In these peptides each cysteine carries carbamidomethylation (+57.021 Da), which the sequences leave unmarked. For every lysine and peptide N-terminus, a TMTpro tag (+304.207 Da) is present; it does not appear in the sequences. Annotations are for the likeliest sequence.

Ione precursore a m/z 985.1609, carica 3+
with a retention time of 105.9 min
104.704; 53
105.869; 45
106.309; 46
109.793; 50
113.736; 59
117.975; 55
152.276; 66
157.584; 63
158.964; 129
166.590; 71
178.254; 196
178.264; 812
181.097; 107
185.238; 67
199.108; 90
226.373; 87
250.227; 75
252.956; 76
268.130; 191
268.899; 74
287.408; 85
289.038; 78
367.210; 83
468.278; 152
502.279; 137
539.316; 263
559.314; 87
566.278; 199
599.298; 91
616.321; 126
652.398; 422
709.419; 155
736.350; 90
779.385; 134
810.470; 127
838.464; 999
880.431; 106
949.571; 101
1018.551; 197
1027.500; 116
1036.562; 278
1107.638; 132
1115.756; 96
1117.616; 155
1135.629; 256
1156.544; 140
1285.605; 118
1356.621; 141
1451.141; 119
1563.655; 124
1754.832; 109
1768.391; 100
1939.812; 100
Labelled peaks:
ion	m/z
y4	566.28
b1	468.28
b2	539.32
b3	652.40
b4	709.42
b5	838.46
b7	1036.56
b8	1135.63
y4-CH4SO	502.28
y5-CH4SO	616.32
y6-CH4SO	779.39
y7-CH4SO	880.43
y8-CH4SO	1027.50
y9-CH4SO	1156.54
y11-CH4SO	1356.62
y15-CH4SO	1754.83
b7-H2O	1018.55
b8-H2O	1117.62
a5	810.47
a8	1107.64
Best hit: YAIGEPTVPSTLAEEFTYNPFM[Oxidation]R
Confidence: probable
Elemental formula: C129[13C]7H202N28[15N]2O41S; Calculated mass: 2952.4540 Da; Precursor mass error: +2.3 ppm; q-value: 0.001; Protein: Hydroxyacylglutathione hydrolase, mitochondrial (Hagh, Q99KB8); Protein positions: 253-275; Measured neutral mass: 2952.461 Da; Stretches of unproven order: P6-T7, P9-N19, P20-R23

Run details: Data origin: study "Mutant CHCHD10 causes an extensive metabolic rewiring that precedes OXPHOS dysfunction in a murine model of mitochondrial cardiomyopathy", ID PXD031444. Sample: Mus musculus. Experimental condition: material: heart. For digestion, trypsin was used. The instrument was Orbitrap Fusion Lumos, and the fragmentation method was HCD.